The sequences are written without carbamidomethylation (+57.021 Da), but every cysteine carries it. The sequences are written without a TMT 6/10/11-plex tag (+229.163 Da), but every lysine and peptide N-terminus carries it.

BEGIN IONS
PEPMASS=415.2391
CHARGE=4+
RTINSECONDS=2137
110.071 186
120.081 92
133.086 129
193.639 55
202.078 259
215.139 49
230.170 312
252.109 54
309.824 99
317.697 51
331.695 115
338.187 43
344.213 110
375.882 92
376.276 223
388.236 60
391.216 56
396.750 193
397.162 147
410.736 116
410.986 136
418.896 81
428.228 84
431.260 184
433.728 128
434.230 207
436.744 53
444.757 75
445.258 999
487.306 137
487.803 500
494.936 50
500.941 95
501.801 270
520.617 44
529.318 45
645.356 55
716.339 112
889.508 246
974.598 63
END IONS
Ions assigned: 376.276 is y1 +K, 193.639 is b1²⁺ +R, 331.695 is b3²⁺ +FE, 388.236 is b4²⁺ +I, 889.508 is b5 +N, 445.258 is b5²⁺, 501.801 is b6²⁺ +L, 433.728 is y5-NH3²⁺, 645.356 is b3-NH3, 436.744 is b5-NH3²⁺, 410.736 is p-H2O⁴⁺, 410.986 is p-NH3⁴⁺, 120.081 is immonium F, 230.170 is intact tag
Best match: RFEINLLEK plus a calcium ion in place of two protons (+37.947 Da), site not determined 0.90
Observed mass: 1656.927 Da

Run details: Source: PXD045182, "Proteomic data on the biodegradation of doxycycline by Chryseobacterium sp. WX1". Sample: Chryseobacterium sp. P567. A doxycycline-degrading bacterium, Chryseobacterium sp. WX1, was studied to understand the molecular basis of doxycycline degradation. Cells were grown in triplicate in degradation medium with or without doxycycline (50 mg/L) for 24 h, and proteomes were compared by TMT-labelled quantitative proteomics, with the pooled TMT sample fractionated into 14 runs. Conditions of this sample: strain: WX1; material: cells; time: 24 h; medium: doxycycline degradation medium. Digest: trypsin. The mass spectrometer used was Orbitrap Exploris 480, with HCD as the fragmentation method.